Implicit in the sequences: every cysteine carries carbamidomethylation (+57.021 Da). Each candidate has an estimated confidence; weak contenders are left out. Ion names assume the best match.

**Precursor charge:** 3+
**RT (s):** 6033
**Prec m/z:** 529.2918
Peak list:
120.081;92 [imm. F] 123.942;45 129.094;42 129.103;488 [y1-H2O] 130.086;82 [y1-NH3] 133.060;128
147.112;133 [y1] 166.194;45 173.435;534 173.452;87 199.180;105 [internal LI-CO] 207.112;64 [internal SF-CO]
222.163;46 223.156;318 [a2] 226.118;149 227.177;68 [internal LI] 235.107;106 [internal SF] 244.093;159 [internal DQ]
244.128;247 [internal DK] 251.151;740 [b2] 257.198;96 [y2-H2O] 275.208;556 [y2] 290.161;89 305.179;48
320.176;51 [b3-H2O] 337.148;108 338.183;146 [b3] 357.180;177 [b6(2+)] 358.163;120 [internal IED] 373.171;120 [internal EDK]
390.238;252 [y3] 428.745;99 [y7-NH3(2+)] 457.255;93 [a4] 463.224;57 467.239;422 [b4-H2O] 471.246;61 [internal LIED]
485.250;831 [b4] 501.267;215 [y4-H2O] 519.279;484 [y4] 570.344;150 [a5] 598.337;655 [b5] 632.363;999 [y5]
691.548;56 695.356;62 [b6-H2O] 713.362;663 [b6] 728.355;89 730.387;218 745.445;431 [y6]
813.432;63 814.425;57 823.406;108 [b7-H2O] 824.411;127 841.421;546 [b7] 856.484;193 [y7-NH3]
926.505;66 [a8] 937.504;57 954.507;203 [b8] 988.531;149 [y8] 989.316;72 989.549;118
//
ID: HLSFIDQLIEDKK
Confidence: 99%
PTMs: none | Bonds covered: 11 of 12 | Protein: Centrosomal protein of 131 kDa (Cep131, Q62036) | Residues: 607-619 | Neutral mass: 1584.854 Da | Residues the ladder does not order: H1-L2

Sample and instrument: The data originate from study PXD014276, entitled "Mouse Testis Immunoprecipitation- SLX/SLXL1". The material is from Mus musculus. Testis lysate IP with SLX/SLXL1 antibody on protein A Dynabeads, on-bead trypsin digestion, C18 desalting, nano LC (C18 50 cm, 180 min gradient), Orbitrap Fusion, data-dependent CID. Recorded for this sample: material: testis lysate; treatment: SLX/SLXL1 antibody immunoprecipitation. The digestion used trypsin. Fragmentation used: HCD.